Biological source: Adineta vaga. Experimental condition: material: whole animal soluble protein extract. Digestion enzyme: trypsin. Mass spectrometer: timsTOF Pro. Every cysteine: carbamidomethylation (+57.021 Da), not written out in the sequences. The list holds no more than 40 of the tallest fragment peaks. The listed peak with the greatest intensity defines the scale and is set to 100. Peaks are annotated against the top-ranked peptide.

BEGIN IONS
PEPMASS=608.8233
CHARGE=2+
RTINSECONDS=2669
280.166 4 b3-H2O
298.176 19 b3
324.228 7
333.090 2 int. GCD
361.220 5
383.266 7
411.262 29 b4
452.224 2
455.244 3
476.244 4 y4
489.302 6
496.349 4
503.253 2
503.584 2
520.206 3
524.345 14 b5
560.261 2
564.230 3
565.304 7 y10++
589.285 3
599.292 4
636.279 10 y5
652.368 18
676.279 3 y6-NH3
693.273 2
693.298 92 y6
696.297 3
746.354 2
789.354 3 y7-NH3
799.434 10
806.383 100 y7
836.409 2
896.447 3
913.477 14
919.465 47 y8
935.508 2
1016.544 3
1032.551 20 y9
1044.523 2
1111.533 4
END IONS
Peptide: SPLLIGCDVN[Deamidated]K
Probability correct: 90%
Modifications: deamidation on N10
Formula: C52H89N13O18S
Error: +12.4 ppm
Matched intensity: 75%
Precursor neutral mass: 1215.632 Da
Order not fixed by the main ion series: D8-K11